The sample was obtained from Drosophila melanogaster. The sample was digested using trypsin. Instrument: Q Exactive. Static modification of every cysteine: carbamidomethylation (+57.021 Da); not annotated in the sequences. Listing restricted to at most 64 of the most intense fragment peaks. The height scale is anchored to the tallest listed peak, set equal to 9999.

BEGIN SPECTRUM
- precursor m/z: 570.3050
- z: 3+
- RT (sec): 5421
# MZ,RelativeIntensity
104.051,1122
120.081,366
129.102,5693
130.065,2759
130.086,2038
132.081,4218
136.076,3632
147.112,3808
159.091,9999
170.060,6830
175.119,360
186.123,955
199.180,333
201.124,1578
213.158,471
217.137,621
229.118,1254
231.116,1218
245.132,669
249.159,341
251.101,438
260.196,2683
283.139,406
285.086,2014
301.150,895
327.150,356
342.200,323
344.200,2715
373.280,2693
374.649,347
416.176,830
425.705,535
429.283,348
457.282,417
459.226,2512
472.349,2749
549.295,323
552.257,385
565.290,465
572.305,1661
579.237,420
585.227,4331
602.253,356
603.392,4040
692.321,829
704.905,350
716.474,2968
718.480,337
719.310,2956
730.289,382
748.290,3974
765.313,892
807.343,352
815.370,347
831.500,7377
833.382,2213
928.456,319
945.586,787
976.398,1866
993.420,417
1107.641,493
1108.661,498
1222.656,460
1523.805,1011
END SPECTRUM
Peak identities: 104.051 [imm. M]; 129.102 [y1-18]; 130.086 [y1-17]; 136.076 [imm. Y]; 147.112 [y1]; 159.091 [imm. W]; 186.123 [int(GK)]; 201.124 [int(ID-28)]; 213.158 [int(VL)]; 217.137 [int(LM-28)]; 229.118 [int(ID)]; 231.116 [int(MV)]; 245.132 [int(LM)]; 260.196 [y2]; 301.150 [int(DGK)]; 342.200 [int(IDL)]; 344.200 [int(LMV)]; 373.280 [y3]; 374.649 [b6-17^2+]; 416.176 [int(DGKD)]; 457.282 [int(LMVL)]; 459.226 [int(DLMV)]; 472.349 [y4]; 585.227 [b5-17]; 602.253 [b5]; 603.392 [y5]; 716.474 [y6]; 748.290 [b6-17]; 765.313 [b6]; 831.500 [y7]; 976.398 [b8-17]; 993.420 [b8]; 1107.641 [y9]; 1222.656 [y10]
First choice: WDGKDYIDLMVLIK
Conf.: almost certain, 99%
Explained intensity: 70%
Backbone bonds with an ion: 10 of 13
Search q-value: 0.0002
Source protein: Aconitate hydratase, mitochondrial (mAcon2, Q8T4D6)
Organism: Drosophila melanogaster
Measured neutral mass: 1707.893 Da
Order not shown by the fragments: W1-K4